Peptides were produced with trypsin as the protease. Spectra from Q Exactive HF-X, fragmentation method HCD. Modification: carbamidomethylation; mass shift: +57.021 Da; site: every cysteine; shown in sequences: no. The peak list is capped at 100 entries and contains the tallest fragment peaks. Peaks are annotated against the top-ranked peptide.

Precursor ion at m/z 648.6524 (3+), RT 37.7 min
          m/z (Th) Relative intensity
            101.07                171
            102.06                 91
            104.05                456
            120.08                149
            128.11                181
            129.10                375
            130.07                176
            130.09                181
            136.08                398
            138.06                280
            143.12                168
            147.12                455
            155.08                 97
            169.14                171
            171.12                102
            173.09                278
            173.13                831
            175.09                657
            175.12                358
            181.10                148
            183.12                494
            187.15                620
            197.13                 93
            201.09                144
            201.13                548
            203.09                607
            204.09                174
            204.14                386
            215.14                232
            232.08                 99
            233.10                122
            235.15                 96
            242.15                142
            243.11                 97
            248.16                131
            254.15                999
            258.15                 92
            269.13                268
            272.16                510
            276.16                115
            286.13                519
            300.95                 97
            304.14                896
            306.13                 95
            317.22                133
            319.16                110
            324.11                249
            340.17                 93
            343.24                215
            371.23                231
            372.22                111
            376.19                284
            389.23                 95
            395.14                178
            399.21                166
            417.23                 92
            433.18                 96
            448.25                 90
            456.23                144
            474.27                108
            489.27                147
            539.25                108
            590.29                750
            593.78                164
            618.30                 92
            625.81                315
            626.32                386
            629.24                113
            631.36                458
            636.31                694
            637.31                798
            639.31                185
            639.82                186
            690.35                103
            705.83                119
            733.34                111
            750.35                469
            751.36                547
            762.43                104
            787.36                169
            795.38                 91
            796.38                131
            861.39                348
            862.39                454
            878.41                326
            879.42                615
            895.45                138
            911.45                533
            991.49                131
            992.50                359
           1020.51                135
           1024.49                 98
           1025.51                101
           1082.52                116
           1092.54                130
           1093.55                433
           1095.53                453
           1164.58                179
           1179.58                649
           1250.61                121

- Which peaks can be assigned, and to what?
  147.12 = y1 +K | 317.22 = y3 +GI | 489.27 = y5 +GD | 911.45 = y9 | 456.23 = y9++ | 1082.52 = y11 +GN | 1179.58 = y12 +P | 590.29 = y12++ | 1250.61 = y13 +A | 625.81 = y13++ | 705.83 = y14++ +C | 787.36 = y15++ +Y | 201.13 = b2 +VT | 272.16 = b3 +A | 129.10 = y1-H2O | 130.09 = y1-NH3 | 796.38 = y8-H2O | 183.12 = b2-H2O | 254.15 = b3-H2O | 173.13 = a2 | 269.13 = internal PGN | 286.13 = internal PGM | 340.17 = internal APGN | 395.14 = internal YCA | 104.05 = imm. M | 136.08 = imm. Y | 626.32 = y13++ isotope

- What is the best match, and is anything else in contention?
  VTAVYCAPGNPGMHGDGIK
Assignment confidence: 99%
Could also be: none
Probable second peptide in the scan: MATIQNPYGDGK, 2+, precursor 647.82. Ions: 203.09 = b2 | 204.14 = y2 | 304.14 = b3 | 319.16 = y3 | 376.19 = y4 | 417.23 = b4 | 539.25 = y5 | 636.31 = y6 | 750.35 = y7 | 878.41 = y8 | 1092.54 = y10